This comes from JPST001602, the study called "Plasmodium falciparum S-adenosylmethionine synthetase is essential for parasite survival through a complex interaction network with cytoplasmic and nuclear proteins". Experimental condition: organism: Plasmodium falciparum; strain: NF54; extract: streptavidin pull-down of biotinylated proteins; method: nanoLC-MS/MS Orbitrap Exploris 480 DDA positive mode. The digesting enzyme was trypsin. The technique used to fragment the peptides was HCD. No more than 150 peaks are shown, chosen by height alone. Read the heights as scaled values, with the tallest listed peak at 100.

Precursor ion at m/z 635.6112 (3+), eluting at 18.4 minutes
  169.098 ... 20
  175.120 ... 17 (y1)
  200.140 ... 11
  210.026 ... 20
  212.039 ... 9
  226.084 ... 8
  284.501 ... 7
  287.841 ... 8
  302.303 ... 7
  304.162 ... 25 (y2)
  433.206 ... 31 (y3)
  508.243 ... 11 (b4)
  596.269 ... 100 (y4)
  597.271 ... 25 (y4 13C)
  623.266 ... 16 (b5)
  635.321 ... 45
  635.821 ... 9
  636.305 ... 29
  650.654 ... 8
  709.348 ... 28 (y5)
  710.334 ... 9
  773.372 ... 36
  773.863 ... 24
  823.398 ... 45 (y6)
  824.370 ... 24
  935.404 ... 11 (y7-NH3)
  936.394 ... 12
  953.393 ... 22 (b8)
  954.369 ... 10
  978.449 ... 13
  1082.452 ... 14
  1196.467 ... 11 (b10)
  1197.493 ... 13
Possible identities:
1. KYTDDSNEENIYEER, 99%
Modifications: none
Molecular formula: C79H117N21O34
Intensity explained: 50%
Backbone bonds with an ion: 9 of 14